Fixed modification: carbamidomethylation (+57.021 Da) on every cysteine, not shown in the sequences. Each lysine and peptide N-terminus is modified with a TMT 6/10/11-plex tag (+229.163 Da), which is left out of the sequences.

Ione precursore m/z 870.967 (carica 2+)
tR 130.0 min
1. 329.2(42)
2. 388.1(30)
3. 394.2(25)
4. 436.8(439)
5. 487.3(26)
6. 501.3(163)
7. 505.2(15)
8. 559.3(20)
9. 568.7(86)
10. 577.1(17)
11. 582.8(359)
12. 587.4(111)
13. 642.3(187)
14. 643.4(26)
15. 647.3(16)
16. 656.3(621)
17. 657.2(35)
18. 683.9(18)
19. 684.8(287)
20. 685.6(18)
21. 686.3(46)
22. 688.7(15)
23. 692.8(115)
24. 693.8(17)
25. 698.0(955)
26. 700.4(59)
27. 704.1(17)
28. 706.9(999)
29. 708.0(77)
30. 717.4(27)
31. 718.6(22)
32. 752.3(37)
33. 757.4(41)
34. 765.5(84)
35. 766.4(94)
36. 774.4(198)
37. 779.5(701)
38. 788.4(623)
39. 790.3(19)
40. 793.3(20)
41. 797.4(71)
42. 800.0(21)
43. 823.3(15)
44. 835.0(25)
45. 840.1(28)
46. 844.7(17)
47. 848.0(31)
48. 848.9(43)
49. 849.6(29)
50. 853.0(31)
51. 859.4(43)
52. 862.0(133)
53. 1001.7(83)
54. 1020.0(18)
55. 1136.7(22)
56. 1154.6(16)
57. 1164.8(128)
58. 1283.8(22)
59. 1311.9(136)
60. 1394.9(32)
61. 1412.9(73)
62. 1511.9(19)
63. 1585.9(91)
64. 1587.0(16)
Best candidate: KIGDEYFTYF [99%]
PTMs: only the fixed ones
Calculated mass: 1739.9176 Da
Bond coverage: 8 of 9
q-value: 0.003
Protein match: T-complex protein 1 subunit gamma (PAPYR_254, A0ABQ8UV95)
Observed mass: 1739.919 Da
Peak assignments:
329.2	y2+ +YF
587.4	b1+ +K
700.4	b2+ +I
757.4	b3+ +G
1001.7	b5+ +DE
501.3	b5++
1164.8	b6+ +Y
582.8	b6++
1311.9	b7+ +F
656.3	b7++
1412.9	b8+ +T
706.9	b8++
788.4	b9++ +Y
1394.9	b8-H2O+
1283.8	a7+
862.0	precursor-H2O++

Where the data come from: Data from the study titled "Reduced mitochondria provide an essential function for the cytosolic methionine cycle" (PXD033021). The origin of the sample is Paratrimastix pyriformis. Conditions of this sample: material: cells; tmt channels: differential centrifugation subcellular fractions (LOPIT). Protease for the digest: trypsin. The spectra come from Orbitrap Fusion, and fragmentation was by CID. The fragment scans are low resolution (about ±0.5 m/z).